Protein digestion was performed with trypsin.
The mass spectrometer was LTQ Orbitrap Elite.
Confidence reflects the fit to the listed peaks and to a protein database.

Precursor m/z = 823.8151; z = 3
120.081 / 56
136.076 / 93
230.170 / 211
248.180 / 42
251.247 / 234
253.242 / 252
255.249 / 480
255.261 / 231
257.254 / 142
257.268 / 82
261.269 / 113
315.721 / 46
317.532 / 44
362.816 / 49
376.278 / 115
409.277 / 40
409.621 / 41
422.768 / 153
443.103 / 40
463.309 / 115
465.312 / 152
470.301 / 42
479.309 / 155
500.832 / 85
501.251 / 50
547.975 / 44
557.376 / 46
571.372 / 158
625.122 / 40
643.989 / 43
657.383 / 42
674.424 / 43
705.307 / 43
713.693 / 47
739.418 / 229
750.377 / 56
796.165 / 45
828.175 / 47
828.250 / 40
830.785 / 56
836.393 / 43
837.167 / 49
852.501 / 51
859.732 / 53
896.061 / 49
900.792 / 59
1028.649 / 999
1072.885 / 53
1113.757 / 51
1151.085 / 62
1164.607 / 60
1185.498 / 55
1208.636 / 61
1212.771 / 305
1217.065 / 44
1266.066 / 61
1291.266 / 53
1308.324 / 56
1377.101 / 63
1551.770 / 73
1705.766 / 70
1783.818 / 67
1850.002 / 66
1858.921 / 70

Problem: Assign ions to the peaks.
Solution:
mz,ion
376.28,y1 +K[TMT6plex]
463.31,y2 +S
739.42,y4 +FE
852.50,y5 +L
422.77,b3++ +[TMT6plex]-K[TMT6plex]EQ
479.31,b4++ +L
1028.65,b5 +A
571.37,b6++ +I
1212.77,b7 +A
470.30,b4-H2O++
120.08,immonium F
136.08,immonium Y
230.17,tag ion

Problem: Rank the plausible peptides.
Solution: [TMT6plex]-K[TMT6plex]EQLAIAYNQLFESK[TMT6plex]
Reliability: very strong

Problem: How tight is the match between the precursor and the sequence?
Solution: Against the calculated m/z of 823.8155, the error is -0.5 ppm.

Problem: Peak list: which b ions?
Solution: b3, b4, b5, b6 and b7.

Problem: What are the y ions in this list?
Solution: y1, y2, y4 and y5.